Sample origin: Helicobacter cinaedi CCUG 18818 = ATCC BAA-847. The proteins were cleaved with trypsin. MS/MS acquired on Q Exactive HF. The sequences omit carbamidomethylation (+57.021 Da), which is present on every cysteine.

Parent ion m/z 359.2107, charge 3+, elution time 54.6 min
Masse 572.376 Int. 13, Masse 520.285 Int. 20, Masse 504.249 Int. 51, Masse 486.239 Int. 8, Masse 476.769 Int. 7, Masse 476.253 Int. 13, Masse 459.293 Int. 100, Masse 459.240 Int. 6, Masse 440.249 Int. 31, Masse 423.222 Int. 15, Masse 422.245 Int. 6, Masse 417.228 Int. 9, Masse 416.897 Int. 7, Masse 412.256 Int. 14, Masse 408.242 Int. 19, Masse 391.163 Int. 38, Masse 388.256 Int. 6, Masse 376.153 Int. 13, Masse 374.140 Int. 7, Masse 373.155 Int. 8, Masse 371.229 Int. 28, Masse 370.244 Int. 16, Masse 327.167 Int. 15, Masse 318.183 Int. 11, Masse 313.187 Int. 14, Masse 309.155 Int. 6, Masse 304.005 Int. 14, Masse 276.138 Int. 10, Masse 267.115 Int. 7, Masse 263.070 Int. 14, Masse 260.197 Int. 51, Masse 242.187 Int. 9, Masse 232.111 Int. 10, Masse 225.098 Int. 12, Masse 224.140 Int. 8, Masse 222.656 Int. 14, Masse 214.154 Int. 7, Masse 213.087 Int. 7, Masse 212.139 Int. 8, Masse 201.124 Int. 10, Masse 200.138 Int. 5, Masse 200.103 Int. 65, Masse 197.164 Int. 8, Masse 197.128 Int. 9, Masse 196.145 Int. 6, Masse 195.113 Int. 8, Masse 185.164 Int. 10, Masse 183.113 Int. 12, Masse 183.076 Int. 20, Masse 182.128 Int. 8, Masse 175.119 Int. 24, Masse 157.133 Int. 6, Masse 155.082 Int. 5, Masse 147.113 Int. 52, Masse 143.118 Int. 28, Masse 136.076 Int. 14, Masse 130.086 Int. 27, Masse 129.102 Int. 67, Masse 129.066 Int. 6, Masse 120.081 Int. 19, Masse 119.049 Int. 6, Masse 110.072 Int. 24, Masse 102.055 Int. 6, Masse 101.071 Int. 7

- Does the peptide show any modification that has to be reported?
  Yes, it bears oxidation on M2.

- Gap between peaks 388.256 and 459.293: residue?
  The residue matching the gap of 71.037 is alanine (A), residue mass 71.037.

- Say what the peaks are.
  147.113 = y1+ +K; 260.197 = y2+ +I; 388.256 = y3+ +Q; 459.293 = y4+ +A; 572.376 = y5+ +L; 276.138 = b2+ +KM(ox); 391.163 = b3+ +D; 504.249 = b4+ +L; 129.102 = y1-H2O+; 130.086 = y1-NH3+; 242.187 = y2-H2O+; 370.244 = y3-H2O+; 371.229 = y3-NH3+; 212.139 = b2-CH4SO+; 327.167 = b3-CH4SO+; 373.155 = b3-H2O+; 374.140 = b3-NH3+; 440.249 = b4-CH4SO+; 486.239 = b4-H2O+; 476.253 = a4+; 313.187 = int LAQ; 376.153 = int M(ox)DL; 101.071 = Imm-Q

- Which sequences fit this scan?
  - KM(ox)DLLAQIK (prob. 99%)